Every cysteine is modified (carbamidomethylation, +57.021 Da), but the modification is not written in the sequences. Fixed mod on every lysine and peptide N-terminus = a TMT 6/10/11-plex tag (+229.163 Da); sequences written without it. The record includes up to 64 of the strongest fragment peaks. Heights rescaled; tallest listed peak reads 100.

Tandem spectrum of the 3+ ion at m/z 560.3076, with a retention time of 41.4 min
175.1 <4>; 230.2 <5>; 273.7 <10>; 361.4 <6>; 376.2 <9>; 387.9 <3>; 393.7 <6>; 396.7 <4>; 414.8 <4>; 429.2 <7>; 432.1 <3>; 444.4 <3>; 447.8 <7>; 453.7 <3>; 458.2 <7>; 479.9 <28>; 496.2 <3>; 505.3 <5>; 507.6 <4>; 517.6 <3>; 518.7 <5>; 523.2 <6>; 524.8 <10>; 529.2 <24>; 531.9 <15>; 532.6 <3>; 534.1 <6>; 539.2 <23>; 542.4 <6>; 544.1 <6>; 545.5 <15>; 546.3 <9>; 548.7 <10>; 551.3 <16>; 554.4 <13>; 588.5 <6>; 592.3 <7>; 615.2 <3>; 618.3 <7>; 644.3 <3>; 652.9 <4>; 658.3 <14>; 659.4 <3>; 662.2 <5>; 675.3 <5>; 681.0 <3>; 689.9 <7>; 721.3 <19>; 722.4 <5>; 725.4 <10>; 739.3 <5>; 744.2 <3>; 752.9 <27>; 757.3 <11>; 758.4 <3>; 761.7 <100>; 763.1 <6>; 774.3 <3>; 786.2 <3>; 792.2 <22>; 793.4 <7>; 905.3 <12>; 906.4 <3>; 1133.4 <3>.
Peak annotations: y8++ 479.9, b11++ 752.9, y4-NH3+ 529.2, b4+ 721.3, y5-NH3+ 658.3, p-H2O+++ 554.4, b6+ 905.3, y4++ 273.7, y4+ 546.3, b2+ 429.2, b3+ 592.3, y11++ 689.9, y9++ 544.1, b4+ isotope 722.4, y5+ 675.3, y1+ 175.1, y5-NH3+ isotope 659.4, y6++ 387.9, b6+ isotope 906.4
Suggested sequence: AQYEALVETNRR [very high, 99%]
Modified residues: only the fixed ones
Molecular formula: C69[13C]4H120N21[15N]O23
Monoisotopic mass: 1677.9001 Da
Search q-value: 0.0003
Neutral mass: 1677.901 Da

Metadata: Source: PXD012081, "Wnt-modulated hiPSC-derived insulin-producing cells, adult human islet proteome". This one is from Homo sapiens. Conditions of this sample: run type: fraction series; material: hiPSC-derived pancreatic endocrine cells and adult pancreatic islets (mixed in TMT pool); extract: basic pH reversed-phase peptide fraction. The peptides come from proteins digested with trypsin. Recorded with CID fragmentation (instrument: Orbitrap Fusion). The fragment scans are low resolution (about ±0.5 m/z).